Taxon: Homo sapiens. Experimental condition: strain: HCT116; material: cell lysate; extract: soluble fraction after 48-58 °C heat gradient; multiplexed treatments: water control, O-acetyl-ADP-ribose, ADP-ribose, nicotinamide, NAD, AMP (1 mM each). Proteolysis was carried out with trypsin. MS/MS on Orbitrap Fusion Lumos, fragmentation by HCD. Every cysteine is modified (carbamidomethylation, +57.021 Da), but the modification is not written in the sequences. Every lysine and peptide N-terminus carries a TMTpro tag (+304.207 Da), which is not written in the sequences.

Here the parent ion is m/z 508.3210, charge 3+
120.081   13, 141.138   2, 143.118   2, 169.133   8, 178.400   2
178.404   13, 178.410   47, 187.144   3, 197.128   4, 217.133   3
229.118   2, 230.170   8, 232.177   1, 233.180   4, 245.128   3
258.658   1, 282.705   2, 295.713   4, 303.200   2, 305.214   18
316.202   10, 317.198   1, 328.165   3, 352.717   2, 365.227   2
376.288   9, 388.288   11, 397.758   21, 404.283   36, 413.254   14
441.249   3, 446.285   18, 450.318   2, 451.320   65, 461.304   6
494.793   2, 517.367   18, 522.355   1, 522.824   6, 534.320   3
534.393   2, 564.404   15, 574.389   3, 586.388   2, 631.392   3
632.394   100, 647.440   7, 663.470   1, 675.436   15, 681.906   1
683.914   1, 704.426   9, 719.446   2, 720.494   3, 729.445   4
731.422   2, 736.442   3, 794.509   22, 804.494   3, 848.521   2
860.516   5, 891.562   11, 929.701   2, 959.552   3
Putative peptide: DVLPFT[Dehydrated]LK - 0.85
Mods: dehydration on T6
Calculated mass: 1521.9416 Da
Explained intensity: 54%
Cleavages seen: 5 of 7
Species: Homo sapiens
Precursor neutral mass: 1521.941 Da
Order not fixed by the main ion series: D1-L3
Fragment matches: 451.320 is y1+, 564.404 is y2+, 282.705 is y2++, 647.440 is y3+, 794.509 is y4+, 397.758 is y4++, 891.562 is y5+, 446.285 is y5++, 632.394 is b3+, 729.445 is b4+, 959.552 is b6+, 169.133 is int(T[Dehydrated]L-CO), 197.128 is int(T[Dehydrated]L), 217.133 is int(PF-CO), 245.128 is int(PF), 328.165 is int(PFT[Dehydrated]), 441.249 is int(LPFT[Dehydrated]), 120.081 is immonium F, 305.214 is whole tag